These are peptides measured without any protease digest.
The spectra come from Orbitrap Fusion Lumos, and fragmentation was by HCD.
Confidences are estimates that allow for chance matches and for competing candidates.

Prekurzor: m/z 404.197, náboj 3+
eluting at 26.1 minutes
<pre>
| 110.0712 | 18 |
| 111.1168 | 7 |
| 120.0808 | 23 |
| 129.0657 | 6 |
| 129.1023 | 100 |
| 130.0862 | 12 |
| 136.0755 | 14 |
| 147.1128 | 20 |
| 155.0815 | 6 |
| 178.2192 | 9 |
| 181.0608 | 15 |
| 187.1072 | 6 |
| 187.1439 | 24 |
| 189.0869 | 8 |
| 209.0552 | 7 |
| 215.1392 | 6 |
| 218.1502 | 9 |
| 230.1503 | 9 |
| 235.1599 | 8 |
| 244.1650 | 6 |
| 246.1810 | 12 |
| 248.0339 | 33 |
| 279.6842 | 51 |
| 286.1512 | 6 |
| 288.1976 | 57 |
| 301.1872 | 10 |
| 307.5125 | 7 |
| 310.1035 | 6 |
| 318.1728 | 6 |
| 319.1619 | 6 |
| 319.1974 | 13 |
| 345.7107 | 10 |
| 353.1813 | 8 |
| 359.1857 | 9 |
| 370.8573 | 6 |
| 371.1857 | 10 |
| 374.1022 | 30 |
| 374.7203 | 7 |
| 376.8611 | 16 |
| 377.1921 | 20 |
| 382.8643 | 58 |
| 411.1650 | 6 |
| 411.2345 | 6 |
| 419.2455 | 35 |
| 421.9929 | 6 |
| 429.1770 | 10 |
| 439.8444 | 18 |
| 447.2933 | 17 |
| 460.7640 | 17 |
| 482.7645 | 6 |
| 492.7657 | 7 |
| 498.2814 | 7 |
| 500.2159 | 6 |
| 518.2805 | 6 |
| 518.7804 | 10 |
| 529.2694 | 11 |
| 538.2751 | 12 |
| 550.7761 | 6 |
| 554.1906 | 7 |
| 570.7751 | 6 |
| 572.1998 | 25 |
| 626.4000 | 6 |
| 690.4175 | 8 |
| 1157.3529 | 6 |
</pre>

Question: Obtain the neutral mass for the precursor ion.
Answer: Computed: 1209.569 Da. Method: (m/z − 1.00728) × 3.

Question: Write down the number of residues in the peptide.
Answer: The peptide has 10 residues.

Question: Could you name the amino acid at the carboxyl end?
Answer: Alanine, i.e. A.

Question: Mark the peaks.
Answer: 120.0808 -> imm. F, 209.0552 -> b2-18, 218.1502 -> y2, 279.6842 -> y5-17^2, 288.1976 -> y5^2, 301.1872 -> y3-18, 310.1035 -> b3-64, 319.1974 -> y3, 345.7107 -> y6^2, 374.1022 -> b3, 382.8643 -> parent-64^3, 419.2455 -> y7^2, 447.2933 -> y4, 460.7640 -> y8-64^2, 492.7657 -> y8^2, 572.1998 -> b5-64, 690.4175 -> y6

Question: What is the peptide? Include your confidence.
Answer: [Gln->pyro-Glu]-QDM[Oxidation]FDKKTKA (prob. 0.99)

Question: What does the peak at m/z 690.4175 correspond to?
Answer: The identity of the m/z 690.4175 peak is y6: the last 6 residues (DKKTKA), charge 1+.

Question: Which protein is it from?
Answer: Hydroxymethylglutaryl-CoA synthase, mitochondrial (HMGCS2, P54868), residues 361 to 370.

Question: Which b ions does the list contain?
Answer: b3.

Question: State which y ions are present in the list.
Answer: y2, y3, y4, y5, y6, y7 and y8.